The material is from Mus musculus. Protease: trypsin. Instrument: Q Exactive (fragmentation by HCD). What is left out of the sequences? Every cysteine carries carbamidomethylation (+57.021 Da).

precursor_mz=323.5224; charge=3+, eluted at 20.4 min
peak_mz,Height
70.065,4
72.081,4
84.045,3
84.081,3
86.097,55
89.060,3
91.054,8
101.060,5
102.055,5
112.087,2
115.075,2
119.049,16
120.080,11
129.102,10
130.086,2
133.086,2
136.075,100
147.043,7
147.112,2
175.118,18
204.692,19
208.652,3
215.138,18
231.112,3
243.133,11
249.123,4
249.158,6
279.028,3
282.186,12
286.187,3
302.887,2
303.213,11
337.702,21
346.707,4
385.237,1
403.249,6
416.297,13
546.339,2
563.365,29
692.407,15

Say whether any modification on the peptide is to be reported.
No, none.

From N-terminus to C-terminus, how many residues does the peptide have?
Residues: 7.

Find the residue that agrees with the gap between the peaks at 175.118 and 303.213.
Difference 128.095, in line with lysine (K) (residue mass 128.095).

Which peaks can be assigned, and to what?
[(175.12, "y1 +R"), (303.21, "y2 +K"), (416.30, "y3 +L"), (208.65, "y3(2+)"), (563.37, "y4 +F"), (282.19, "y4(2+)"), (692.41, "y5 +E"), (346.71, "y5(2+)"), (403.25, "y6(2+) +L"), (286.19, "y2-NH3"), (546.34, "y4-NH3"), (337.70, "y5-H2O(2+)"), (249.16, "a2"), (215.14, "LE-CO internal"), (243.13, "LE internal"), (84.05, "immonium E-H2O"), (84.08, "immonium K-NH3"), (86.10, "immonium L/I"), (102.06, "immonium E"), (112.09, "immonium R-NH3"), (120.08, "immonium F"), (136.08, "immonium Y")]

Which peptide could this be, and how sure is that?
  YLEFLKR (confidence 99%)

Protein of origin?
Isoform 3 of Titin (Ttn, A2ASS6-3), residues 3565 to 3571.

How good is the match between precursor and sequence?
Error in ppm: -3.8 (calculated m/z 323.5236).